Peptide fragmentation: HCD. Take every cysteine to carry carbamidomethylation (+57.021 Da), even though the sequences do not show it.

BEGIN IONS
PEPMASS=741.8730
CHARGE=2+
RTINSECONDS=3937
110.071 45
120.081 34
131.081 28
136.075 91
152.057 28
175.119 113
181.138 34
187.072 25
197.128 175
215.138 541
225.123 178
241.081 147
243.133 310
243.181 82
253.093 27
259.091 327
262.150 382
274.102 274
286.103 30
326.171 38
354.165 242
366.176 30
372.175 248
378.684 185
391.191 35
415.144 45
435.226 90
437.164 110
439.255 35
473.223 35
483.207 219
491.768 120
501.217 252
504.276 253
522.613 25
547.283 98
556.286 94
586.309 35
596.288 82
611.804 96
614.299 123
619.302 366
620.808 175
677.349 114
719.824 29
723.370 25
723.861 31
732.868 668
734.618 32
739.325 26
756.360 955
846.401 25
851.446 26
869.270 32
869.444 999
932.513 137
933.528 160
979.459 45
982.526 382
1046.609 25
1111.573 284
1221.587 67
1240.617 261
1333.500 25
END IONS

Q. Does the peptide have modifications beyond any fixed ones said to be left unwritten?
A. The answer is no.

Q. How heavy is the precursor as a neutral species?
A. Taking the proton mass 1.00728 off the m/z and then multiplying by 2 gives 1481.731 Da.

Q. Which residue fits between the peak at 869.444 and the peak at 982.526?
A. A residue mass of 113.084, that of leucine or isoleucine (L/I), matches the observed gap of 113.082.

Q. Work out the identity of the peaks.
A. 110.071 = imm. H; 175.119 = y1; 215.138 = a2; 225.123 = b2-H2O; 241.081 = internal-EE-H2O; 243.133 = b2; 253.093 = internal-HD; 259.091 = internal-EE; 262.150 = y2; 354.165 = b3-H2O; 366.176 = internal-LHD; 372.175 = b3; 378.684 = y6++; 391.191 = y3; 435.226 = y7++; 473.223 = a4; 483.207 = b4-H2O; 491.768 = y8++; 501.217 = b4; 504.276 = y4; 547.283 = y9-H2O++; 556.286 = y9++; 586.309 = a5; 596.288 = b5-H2O; 611.804 = y10-H2O++; 614.299 = b5; 619.302 = y5; 620.808 = y10++; 677.349 = y11++; 732.868 = precursor-H2O++; 756.360 = y6; 869.444 = y7; 982.526 = y8; 1111.573 = y9; 1221.587 = b10; 1240.617 = y10

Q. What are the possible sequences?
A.
1. ELEEILHDLESR [almost certain, 99%]

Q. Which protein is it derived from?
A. Myosin-10 (MYH10, P35580), residues 919 to 930.

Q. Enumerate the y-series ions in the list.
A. y1, y2, y3, y4, y5, y6, y7, y8, y9, y10 and y11.

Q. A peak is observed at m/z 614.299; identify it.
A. m/z 614.299 is identified as b5, representing the first 5 residues (ELEEI), charge 1+.